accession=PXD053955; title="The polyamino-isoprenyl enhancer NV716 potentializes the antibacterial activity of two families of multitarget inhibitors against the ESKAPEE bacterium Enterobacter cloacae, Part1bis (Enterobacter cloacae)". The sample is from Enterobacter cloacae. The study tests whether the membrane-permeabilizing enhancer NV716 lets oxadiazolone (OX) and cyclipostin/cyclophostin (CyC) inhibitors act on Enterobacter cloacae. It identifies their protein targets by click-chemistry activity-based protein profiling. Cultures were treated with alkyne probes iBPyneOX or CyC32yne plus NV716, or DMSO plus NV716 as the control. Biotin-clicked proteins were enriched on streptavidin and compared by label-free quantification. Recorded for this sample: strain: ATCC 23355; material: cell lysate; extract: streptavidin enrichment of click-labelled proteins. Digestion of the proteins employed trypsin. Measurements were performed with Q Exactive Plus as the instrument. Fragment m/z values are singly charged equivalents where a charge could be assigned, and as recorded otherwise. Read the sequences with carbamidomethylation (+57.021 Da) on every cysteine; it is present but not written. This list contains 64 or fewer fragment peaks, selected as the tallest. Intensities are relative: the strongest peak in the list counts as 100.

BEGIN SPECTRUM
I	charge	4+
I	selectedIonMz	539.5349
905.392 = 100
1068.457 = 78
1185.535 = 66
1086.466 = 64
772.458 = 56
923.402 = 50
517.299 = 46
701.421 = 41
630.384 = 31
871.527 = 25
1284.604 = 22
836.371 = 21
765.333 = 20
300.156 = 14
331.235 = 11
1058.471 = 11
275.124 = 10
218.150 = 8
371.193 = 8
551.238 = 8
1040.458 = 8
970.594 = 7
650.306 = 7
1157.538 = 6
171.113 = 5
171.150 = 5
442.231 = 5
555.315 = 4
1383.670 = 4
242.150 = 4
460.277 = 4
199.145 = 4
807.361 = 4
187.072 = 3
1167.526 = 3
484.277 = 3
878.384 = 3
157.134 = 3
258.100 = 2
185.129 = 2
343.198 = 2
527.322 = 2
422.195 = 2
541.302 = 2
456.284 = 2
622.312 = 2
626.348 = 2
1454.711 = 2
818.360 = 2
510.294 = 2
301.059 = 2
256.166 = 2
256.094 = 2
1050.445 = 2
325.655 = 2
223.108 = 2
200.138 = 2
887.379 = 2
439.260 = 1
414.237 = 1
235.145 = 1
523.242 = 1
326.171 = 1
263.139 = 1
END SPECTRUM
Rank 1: HHFEVDASYVVVAALGELAK (prob. 0.99)
Modifications: none
Chemical formula: C99H151N25O29
Intensity explained: 94%
Cleavages seen: 17 of 19
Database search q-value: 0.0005
Protein: Pyruvate dehydrogenase E1 component (aceE, A0A330GE00)
Location: 840-859
Protein's organism: Enterobacter cloacae
Residues the ladder does not order: A19-K20
Fragment annotation: 157.134 = int. AL-CO, 171.113 = int. VA, 171.150 = int. VV-CO, 185.129 = int. AL, 187.072 = int. DA, 199.145 = int. VV, 200.138 = y2-H2O, 218.150 = y2, 235.145 = int. YV-CO, 242.150 = int. VAA, 256.166 = int. AAL, 263.139 = int. YV, 275.124 = b2, 300.156 = int. LGE, 325.655 = b5++, 331.235 = y3, 371.193 = int. ALGE, 422.195 = b3, 460.277 = y4, 517.299 = y5, 523.242 = a4, 551.238 = b4, 622.312 = a5, 630.384 = y6, 650.306 = b5, 701.421 = y7, 765.333 = b6, 772.458 = y8, 818.360 = b7-H2O, 836.371 = b7, 871.527 = y9, 905.392 = b8-H2O, 923.402 = b8, 970.594 = y10, 1058.471 = a9, 1068.457 = b9-H2O, 1086.466 = b9, 1157.538 = a10, 1167.526 = b10-H2O, 1185.535 = b10, 1284.604 = b11, 1383.670 = b12, 1454.711 = b13